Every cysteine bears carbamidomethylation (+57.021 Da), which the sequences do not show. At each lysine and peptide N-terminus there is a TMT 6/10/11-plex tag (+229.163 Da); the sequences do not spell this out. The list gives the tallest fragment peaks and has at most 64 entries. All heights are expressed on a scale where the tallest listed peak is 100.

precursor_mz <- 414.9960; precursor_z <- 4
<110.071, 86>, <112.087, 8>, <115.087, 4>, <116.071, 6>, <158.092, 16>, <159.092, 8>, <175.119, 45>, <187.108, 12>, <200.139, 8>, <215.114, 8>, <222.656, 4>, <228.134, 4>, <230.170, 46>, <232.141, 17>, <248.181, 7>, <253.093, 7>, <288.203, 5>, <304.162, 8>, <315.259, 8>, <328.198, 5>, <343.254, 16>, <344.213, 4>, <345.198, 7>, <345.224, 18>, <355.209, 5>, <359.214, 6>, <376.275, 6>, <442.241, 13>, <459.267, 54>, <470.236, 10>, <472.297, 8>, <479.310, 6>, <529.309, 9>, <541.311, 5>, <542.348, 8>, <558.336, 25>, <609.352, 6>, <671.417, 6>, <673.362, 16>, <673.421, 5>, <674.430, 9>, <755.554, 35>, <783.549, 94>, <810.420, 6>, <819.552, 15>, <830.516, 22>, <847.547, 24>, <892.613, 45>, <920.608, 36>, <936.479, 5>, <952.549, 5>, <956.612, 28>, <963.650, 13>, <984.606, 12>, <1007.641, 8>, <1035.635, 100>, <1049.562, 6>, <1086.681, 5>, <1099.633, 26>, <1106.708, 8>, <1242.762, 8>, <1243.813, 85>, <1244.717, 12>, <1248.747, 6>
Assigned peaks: 110.071: imm H, 112.087: imm R-NH3, 158.092: y(1)-NH3, 175.119: y(1), 215.114: y(2)-NH3, 230.170: intact tag, 232.141: y(2), 315.259: a(1), 328.198: y(3)-NH3, 343.254: b(1), 345.224: y(3), 442.241: y(4)-NH3, 459.267: y(4), 541.311: y(5)-NH3, 558.336: y(5), 673.362: y(6), 783.549: b(3)-CH4SO, 810.420: y(7), 819.552: a(3), 830.516: b(3)-NH3, 847.547: b(3), 920.608: b(4)-CH4SO, 956.612: a(4), 984.606: b(4), 1035.635: b(5)-CH4SO, 1099.633: b(5), 1248.747: b(7)-CH4SO
Suggested sequence: LM(ox)KHDVNLGR 0.99
Chemical formula: C66[13C]8H127N19[15N]2O19S
Calculated mass: 1655.9547 Da
Backbone bonds with an ion: 8 of 9
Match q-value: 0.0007

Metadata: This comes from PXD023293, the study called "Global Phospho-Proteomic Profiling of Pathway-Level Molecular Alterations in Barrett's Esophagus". The sample analysed here came from Homo sapiens. Recorded for this sample: material: esophageal biopsy; multiplexed: Barrett's esophagus, paired adjacent normal and non-Barrett's control biopsies. The proteins underwent trypsin digestion. MS used: Q Exactive HF-X. Fragment m/z values are singly charged equivalents where a charge could be assigned, and as recorded otherwise.